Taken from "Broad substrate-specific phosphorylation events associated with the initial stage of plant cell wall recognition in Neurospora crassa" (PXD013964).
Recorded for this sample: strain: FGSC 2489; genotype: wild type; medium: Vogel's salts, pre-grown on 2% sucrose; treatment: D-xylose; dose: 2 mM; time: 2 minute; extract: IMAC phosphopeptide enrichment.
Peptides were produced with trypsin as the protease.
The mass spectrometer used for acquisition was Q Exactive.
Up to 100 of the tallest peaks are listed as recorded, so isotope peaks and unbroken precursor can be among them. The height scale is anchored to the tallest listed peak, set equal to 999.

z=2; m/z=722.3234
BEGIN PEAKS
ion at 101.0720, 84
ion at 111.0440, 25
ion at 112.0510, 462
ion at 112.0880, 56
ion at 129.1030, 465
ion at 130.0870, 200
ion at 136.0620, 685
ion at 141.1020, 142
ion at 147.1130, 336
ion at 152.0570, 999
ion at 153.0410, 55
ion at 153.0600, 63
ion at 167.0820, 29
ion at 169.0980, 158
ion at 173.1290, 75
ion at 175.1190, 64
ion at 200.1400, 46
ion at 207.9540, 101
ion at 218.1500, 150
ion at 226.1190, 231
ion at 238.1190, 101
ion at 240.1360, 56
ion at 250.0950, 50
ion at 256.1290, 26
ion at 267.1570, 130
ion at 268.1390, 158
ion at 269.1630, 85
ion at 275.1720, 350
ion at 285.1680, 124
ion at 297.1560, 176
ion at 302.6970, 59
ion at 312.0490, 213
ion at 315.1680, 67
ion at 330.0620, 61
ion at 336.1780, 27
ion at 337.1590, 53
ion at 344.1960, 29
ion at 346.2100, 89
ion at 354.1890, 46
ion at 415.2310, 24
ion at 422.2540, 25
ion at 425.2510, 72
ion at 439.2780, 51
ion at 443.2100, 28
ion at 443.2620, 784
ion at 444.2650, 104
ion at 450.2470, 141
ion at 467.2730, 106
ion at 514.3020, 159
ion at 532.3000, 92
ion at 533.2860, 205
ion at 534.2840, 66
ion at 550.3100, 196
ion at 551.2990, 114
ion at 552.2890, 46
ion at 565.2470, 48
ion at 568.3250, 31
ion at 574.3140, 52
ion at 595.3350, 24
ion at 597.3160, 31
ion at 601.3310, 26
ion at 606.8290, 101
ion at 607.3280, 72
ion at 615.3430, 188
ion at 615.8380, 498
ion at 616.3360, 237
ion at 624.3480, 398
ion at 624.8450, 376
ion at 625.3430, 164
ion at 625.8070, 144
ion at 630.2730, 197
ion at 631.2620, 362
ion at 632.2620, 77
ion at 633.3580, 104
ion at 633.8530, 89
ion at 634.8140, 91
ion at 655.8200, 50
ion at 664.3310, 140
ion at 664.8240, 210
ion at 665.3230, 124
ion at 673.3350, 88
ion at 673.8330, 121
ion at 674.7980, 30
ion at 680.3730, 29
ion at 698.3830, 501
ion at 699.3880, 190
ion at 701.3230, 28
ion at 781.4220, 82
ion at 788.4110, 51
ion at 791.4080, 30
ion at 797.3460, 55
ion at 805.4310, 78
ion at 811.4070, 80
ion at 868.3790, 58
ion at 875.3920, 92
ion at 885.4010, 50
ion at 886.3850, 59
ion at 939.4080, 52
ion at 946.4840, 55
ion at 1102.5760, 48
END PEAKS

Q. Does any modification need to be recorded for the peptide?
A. Yes. Present: phosphorylation on S3 and phosphorylation on T5.

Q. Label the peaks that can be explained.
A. 443.26 [y5+] | 698.38 [y8+] | 129.10 [y1-H2O+] | 275.17 [y3+] | 147.11 [y1+] | 226.12 [int(PAG)] | 130.09 [y1-NH3+] | 699.39 [y8+ M+1] | 297.16 [int(APAG)] | 514.30 [y6+] | 268.14 [b2-NH3+] | 218.15 [y2+] | 267.16 [b2-H2O+] | 285.17 [b2+] | 673.83 [precursor-H3PO4++ M+1] | 467.27 [b4-H3PO4+] | 444.27 [y5+ M+1] | 238.12 [int(PSA-H2O)] | 346.21 [y4+] | 673.34 [precursor-H3PO4++] | 101.07 [a1+] | 781.42 [y9-H3PO4+] | 240.14 [int(APA)] | 112.09 [imm. R-NH3] | 565.25 [b4+] | 354.19 [b3-H3PO4+] | 200.14 [y2-H2O+] | 680.37 [y8-H2O+] | 601.33 [y7+] | 256.13 [int(PSA)]

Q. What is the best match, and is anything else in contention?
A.
- QRS[Phospho]IT[Phospho]PSAPAGAK (0.99)

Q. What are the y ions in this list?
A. y1, y2, y3, y4, y5, y6, y7 and y8.

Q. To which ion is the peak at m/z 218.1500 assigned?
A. Peak at m/z 218.1500, assigned y2+: the last 2 residues (AK), charge 1+.

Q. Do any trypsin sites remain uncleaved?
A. n = 1; after R2.